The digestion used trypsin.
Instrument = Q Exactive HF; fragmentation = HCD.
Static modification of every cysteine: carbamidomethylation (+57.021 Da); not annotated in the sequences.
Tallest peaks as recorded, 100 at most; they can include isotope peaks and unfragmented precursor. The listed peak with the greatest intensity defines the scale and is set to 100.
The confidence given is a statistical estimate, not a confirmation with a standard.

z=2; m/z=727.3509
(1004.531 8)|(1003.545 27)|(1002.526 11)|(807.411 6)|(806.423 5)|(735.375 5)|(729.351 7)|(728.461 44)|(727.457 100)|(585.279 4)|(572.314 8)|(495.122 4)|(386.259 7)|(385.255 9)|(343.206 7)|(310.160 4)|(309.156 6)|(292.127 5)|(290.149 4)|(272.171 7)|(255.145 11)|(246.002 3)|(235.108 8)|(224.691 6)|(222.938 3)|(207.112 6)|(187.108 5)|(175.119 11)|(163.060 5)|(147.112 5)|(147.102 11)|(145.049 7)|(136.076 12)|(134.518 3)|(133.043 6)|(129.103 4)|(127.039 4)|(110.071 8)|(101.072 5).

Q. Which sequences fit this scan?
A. YAGCPVAYGTAAPR
ID confidence: secure, 99%

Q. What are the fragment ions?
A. [(175.119, "y1"), (272.171, "y2"), (343.206, "y3"), (572.314, "y6"), (735.375, "y7"), (806.423, "y8"), (1002.526, "y10"), (235.108, "b2"), (292.127, "b3"), (255.145, "y2-NH3"), (207.112, "a2"), (133.043, "imm(C(cam))"), (136.076, "imm(Y)")]